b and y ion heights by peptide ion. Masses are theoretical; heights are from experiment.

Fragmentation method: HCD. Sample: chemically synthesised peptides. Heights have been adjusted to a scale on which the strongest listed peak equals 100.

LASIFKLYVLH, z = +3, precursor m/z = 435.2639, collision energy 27
m=156.077;h=100(y1+) m=185.128;h=36(b2+) m=269.161;h=23(y2+) m=272.160;h=9(b3+) m=368.229;h=12(y3+)
m=386.739;h=8(y6++) m=387.250;h=3(b7++) m=460.274;h=39(y7++) m=516.816;h=9(y8++) m=531.293;h=19(y4+)
m=560.332;h=88(y9++) m=595.850;h=71(y10++) m=644.377;h=30(y5+) m=660.408;h=5(b6+) m=772.472;h=17(y6+)
m=773.492;h=8(b7+) m=919.540;h=19(y7+) m=936.555;h=2(b8+) m=1035.624;h=10(b9+)

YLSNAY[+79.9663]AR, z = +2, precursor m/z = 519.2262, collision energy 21
m=246.156;h=2(y2+) m=277.155;h=34(b2+) m=364.187;h=5(b3+) m=381.153;h=7(y6++) m=437.695;h=5(y7++)
m=478.230;h=1(b4+) m=489.186;h=10(y3+) m=549.267;h=2(b5+) m=560.223;h=8(y4+) m=674.266;h=12(y5+)
m=761.298;h=100(y6+) m=874.382;h=6(y7+)

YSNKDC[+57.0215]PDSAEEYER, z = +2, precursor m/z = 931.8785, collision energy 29
m=175.119;h=14(y1+) m=251.103;h=7(b2+) m=304.162;h=5(y2+) m=365.146;h=5(b3+) m=467.225;h=15(y3+)
m=493.241;h=12(b4+) m=596.267;h=15(y4+) m=608.267;h=40(b5+) m=628.248;h=3(y10++) m=725.310;h=6(y5+)
m=749.809;h=38(y12++) m=768.298;h=42(b6+) m=796.347;h=6(y6+) m=806.831;h=47(y13++) m=850.347;h=27(y14++)
m=865.351;h=3(b7+) m=883.379;h=45(y7+) m=980.378;h=20(b8+) m=998.406;h=9(y8+) m=1095.459;h=100(y9+)
m=1138.447;h=2(b10+) m=1255.490;h=55(y10+) m=1267.490;h=7(b11+) m=1370.516;h=60(y11+) m=1396.532;h=3(b12+)
m=1498.611;h=3(y12+)